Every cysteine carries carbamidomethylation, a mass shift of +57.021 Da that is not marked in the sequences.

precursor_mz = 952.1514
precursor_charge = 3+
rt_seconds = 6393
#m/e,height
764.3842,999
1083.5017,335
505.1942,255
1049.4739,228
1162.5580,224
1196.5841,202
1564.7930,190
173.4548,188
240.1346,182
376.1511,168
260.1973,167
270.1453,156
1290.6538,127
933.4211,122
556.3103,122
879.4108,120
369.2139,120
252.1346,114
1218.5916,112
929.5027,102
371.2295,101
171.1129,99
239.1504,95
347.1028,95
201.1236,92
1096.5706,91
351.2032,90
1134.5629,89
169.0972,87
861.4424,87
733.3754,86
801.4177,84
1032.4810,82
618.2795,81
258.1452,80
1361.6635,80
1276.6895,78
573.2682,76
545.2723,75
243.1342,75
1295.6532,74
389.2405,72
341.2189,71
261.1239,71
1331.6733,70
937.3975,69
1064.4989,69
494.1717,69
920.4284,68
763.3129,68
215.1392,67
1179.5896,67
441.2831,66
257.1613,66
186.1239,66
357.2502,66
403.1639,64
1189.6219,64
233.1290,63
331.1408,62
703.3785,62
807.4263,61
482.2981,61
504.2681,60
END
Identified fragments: 169.0972 PA internal | 171.1129 LG internal | 201.1236 TV internal | 215.1392 EI-CO internal | 233.1290 PY-CO internal | 239.1504 b2-H2O | 240.1346 b2-NH3 | 243.1342 EI internal | 257.1613 b2 | 260.1973 y2 | 261.1239 PY internal | 270.1453 b5-NH3(2+) | 347.1028 GCE internal | 369.2139 PATV internal | 371.2295 y3-H2O | 376.1511 DPY internal | 389.2405 y3 | 403.1639 CEI internal | 441.2831 b4 | 482.2981 PATVL internal | 494.1717 FGCE internal | 504.2681 y4 | 505.1942 PYDE internal | 556.3103 b5 | 573.2682 b10-NH3(2+) | 618.2795 PYDEI internal | 703.3785 b6 | 764.3842 y6 | 879.4108 y7 | 920.4284 b8 | 1049.4739 b9 | 1083.5017 y9 | 1134.5629 a10 | 1162.5580 b10 | 1196.5841 y10 | 1290.6538 b11 | 1295.6532 y11 | 1564.7930 y14
Interpretation: KQALDFGCEIKPATVLGFDPYDEIK - near certain
Modifications: only the fixed ones | Chemical formula: C130H200N30O40S | Precursor mass error: +2.3 ppm | Bonds covered: 16 of 24 | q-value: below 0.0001 | From protein: Pyridine nucleotide-disulfide oxidoreductase (trxB2, D5RD10) | Protein's organism: Fusobacterium nucleatum

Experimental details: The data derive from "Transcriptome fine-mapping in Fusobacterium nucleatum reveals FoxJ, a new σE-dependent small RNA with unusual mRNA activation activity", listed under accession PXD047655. The biological source of the sample is Fusobacterium nucleatum subsp. nucleatum ATCC 23726. Recorded for this sample: strain: ATCC 23726; material: cells; genome: NZ_CP028109.1. The sample was digested using trypsin. Fragment spectra were generated by HCD and measured on Orbitrap Fusion.